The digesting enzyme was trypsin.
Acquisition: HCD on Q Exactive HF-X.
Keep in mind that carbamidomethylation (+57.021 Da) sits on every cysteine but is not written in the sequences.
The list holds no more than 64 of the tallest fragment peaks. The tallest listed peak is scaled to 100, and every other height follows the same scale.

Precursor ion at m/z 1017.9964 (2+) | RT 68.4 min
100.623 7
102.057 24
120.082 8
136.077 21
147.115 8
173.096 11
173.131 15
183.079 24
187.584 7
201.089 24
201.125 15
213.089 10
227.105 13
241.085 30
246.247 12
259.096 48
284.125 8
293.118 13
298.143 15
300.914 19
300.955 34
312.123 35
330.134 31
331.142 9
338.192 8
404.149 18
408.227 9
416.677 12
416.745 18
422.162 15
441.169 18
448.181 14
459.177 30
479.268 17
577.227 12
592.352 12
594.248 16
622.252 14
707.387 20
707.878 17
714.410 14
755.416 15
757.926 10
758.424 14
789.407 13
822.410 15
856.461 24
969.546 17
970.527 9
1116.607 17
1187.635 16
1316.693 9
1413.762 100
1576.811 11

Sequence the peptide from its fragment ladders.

The precursor is at m/z 1017.9964, its charge is 2+, and its neutral mass is 2033.978 Da.

The y ladder begins at 19.018 (water plus a proton) and is read from the C-terminus:
y1 147.115: +128.097 = K
y3 408.227: +261.112 = a mass that would fit F + N
y4 479.268: +71.041 = A
y5 592.352: +113.084 = L/I
y6 755.416: +163.064 = Y
y7 856.461: +101.045 = T
y8 969.546: +113.085 = L/I
y9 1116.607: +147.061 = F
y10 1187.635: +71.028 = A
y11 1316.693: +129.058 = E
y12 1413.762: +97.069 = P
y13 1576.811: +163.049 = Y
What is left from the last y ion to MH+: 458.17 = a gap of unknown composition

b ladder, starting at 1.007 for a proton, read from the N-terminus:
b2 201.089: +200.082 = a mass that would fit A + E
b3 330.134: +129.045 = E
b4 459.177: +129.043 = E
b5 622.252: +163.075 = Y

Result: [200.082]EEYPEAFLTYLA[261.112]K, incomplete where a mass is shown. L is written for L/I.

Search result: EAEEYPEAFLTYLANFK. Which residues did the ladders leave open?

200.082 = EA (calculated 200.080)
261.112 = NF (calculated 261.111)
Whole peptide: calculated 2033.962 Da, measured 2033.978.

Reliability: 90%
Assignments: {"y1+": 147.115, "y3+": 408.227, "y4+": 479.268, "y5+": 592.352, "y6+": 755.416, "y7+": 856.461, "y8+": 969.546, "y9+": 1116.607, "y10+": 1187.635, "y11+": 1316.693, "y12+": 1413.762, "y12++": 707.387, "y13+": 1576.811, "b2+": 201.089, "b3+": 330.134, "b4+": 459.177, "b5+": 622.252, "b2-H2O+": 183.079, "b3-H2O+": 312.123, "b4-H2O+": 441.169, "a1+": 102.057, "a2+": 173.096, "a5+": 594.248, "internal PE": 227.105, "internal EE-H2O": 241.085, "internal EE": 259.096, "internal EY": 293.118, "internal PEA": 298.143, "internal EEY-H2O": 404.149, "internal EEY": 422.162, "imm. F": 120.082, "imm. Y": 136.077}